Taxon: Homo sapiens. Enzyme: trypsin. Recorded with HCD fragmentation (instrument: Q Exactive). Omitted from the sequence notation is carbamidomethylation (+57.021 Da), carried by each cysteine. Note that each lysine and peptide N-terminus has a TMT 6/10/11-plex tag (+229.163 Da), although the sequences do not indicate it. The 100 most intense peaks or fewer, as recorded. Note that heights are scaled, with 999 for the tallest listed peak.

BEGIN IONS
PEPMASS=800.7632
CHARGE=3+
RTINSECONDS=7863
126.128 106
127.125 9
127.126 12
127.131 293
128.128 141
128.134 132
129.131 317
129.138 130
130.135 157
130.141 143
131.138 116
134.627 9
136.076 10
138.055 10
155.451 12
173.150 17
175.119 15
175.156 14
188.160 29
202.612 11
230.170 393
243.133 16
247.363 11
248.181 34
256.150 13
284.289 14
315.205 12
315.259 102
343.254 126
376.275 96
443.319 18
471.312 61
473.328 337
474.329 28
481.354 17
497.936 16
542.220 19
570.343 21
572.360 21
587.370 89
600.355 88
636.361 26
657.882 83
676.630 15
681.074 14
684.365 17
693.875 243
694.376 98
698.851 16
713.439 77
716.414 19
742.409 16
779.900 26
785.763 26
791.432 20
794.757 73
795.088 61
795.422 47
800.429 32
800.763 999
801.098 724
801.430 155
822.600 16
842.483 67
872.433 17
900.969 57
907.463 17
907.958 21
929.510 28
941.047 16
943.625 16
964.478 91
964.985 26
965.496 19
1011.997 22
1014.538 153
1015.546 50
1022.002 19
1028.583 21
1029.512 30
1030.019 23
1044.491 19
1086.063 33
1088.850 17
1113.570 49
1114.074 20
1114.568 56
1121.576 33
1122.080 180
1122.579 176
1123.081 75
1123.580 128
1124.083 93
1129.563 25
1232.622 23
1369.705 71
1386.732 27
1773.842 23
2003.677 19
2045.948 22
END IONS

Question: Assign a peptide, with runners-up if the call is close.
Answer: LQELESVSRDPSNENPK - 99%

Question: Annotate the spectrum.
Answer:
mz,ion
376.275,y1+
473.328,y2+
587.370,y3+
716.414,y4+
1014.538,y7+
1129.563,y8+
779.900,y12++
900.969,y14++
1029.512,y16++
343.254,b1+
471.312,b2+
600.355,b3+
713.439,b4+
842.483,b5+
929.510,b6+
1028.583,b7+
636.361,b9++
1386.732,b10+
693.875,b10++
742.409,b11++
907.463,b14++
964.478,b15++
570.343,y3-NH3+
1369.705,b10-NH3+
315.259,a1+
443.319,a2+
572.360,a3+
794.757,prec-H2O+++
800.763,prec+++
243.133,int(EL)
542.220,int(PSNEN)
230.170,whole tag
126.128,reporter ion
127.125,reporter ion
127.126,reporter ion
127.131,reporter ion
128.128,reporter ion
128.134,reporter ion
129.131,reporter ion
129.138,reporter ion
130.135,reporter ion
130.141,reporter ion
131.138,reporter ion
474.329,y2+ iso1
694.376,b10++ iso1
795.088,prec-H2O+++ iso1
795.422,prec-H2O+++ iso2
801.098,prec+++ iso1
801.430,prec+++ iso2
907.958,b14++ iso1
964.985,b15++ iso1
1015.546,y7+ iso1
1030.019,y16++ iso1